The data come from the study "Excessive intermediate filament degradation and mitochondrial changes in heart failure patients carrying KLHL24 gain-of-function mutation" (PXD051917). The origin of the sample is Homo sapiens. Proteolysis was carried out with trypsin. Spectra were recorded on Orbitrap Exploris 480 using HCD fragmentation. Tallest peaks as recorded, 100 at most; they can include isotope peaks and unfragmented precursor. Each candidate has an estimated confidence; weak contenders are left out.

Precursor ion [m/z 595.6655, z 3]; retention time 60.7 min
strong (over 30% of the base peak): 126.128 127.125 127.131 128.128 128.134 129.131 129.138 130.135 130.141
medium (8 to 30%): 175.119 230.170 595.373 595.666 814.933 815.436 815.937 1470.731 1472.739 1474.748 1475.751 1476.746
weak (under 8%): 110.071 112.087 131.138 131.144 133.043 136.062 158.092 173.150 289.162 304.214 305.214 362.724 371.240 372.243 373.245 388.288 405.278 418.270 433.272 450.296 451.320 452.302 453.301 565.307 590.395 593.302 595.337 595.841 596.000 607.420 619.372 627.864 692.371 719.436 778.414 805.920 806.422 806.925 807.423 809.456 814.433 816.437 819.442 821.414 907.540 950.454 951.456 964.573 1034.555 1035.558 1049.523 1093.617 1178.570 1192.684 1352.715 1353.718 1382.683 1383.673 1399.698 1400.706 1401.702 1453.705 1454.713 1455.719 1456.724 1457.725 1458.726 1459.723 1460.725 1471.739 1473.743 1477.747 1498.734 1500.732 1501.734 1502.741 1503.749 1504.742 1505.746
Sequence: [TMTpro]-QC[Carbamidomethyl]VEEVEK[TMTpro]R
Assignment confidence: 99%
Other possibilities: none
PTMs: a TMTpro tag on the N-terminus, carbamidomethylation on C2 and a TMTpro tag on K8
Calculated monoisotopic mass: 1783.9748 Da
Error: -0.1 ppm
Intensity explained: 73%
Bonds covered: 8 of 8
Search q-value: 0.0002
Precursor neutral mass: 1783.975 Da
Ions assigned:
112.09	R-NH3 immonium
126.13	reporter
127.13	reporter
127.13	reporter
128.13	reporter
128.13	reporter
129.13	reporter
129.14	reporter
130.14	reporter
130.14	reporter
131.14	reporter
131.14	reporter
133.04	C(cam) immonium
158.09	y(1)-NH3
175.12	y(1)
304.21	y(2)++
305.21	intact tag
405.28	a(1)
418.27	y(4)++
433.27	b(1)
565.31	a(2)
590.40	y(2)-NH3
593.30	b(2)
595.67	parent+++
596.00	parent+++ isotope
607.42	y(2)
692.37	b(3)
719.44	y(3)-NH3
821.41	b(4)
950.45	b(5)
951.46	b(5) isotope
964.57	y(5)
1049.52	b(6)
1093.62	y(6)
1178.57	b(7)
1192.68	y(7)
1352.72	y(8)
1353.72	y(8) isotope